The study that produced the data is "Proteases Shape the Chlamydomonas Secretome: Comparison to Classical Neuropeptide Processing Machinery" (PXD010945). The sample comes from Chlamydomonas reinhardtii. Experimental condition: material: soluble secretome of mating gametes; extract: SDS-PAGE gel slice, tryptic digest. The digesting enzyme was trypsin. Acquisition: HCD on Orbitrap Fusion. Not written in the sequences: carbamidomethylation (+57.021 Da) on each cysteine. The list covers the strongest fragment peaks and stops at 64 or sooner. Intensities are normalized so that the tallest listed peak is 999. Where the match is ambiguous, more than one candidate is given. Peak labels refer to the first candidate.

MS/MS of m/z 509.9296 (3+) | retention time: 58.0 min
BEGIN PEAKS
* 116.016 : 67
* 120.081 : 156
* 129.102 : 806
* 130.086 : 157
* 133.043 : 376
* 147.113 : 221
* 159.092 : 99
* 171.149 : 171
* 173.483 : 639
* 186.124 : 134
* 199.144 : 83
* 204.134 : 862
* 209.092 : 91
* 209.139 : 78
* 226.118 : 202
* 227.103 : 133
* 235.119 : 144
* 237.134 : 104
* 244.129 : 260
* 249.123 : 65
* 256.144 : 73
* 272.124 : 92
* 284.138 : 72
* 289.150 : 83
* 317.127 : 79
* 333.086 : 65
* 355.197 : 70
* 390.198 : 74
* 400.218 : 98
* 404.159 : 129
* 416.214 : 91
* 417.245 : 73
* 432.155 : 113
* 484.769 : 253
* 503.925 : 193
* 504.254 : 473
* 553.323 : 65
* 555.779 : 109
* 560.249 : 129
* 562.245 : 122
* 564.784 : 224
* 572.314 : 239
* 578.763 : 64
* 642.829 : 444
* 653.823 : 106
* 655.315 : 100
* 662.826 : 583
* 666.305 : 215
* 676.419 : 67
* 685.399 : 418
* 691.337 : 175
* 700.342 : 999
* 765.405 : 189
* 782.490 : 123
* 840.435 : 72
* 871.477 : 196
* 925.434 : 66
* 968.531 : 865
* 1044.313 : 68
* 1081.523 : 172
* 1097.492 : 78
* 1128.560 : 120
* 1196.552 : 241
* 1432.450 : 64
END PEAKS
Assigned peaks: 147.113 = y1+, 204.134 = y2+, 416.214 = y4+, 572.314 = y5+, 685.399 = y6+, 871.477 = y7+, 968.531 = y8+, 484.769 = y8++, 1128.560 = y9+, 564.784 = y9++, 642.829 = y11++, 700.342 = y12++, 244.129 = b2+, 400.218 = b4+, 560.249 = b5+, 662.826 = b11++, 691.337 = b12++, 129.102 = y1-H2O+, 130.086 = y1-NH3+, 186.124 = y2-H2O+, 555.779 = y9-H2O++, 226.118 = b2-H2O+, 227.103 = b2-NH3+, 653.823 = b11-H2O++, 503.925 = precursor-H2O+++, 504.254 = precursor-NH3+++, 256.144 = internal-PW-CO, 272.124 = internal-N[Deamidated]GV, 284.138 = internal-PW, 317.127 = internal-GVC, 432.155 = internal-N[Deamidated]GVC, 553.323 = internal-PWLR, 765.405 = internal-PWLRPD, 133.043 = imm. C(cam), 159.092 = imm. W
First choice: KN[Deamidated]GVCPWLRPDGK (prob. 99%)
Molecular formula: C67H106N20O19S | Precursor error: +0.4 ppm | Explained intensity: 73% | Taxon: Chlamydomonas reinhardtii | Measured neutral mass: 1526.767 Da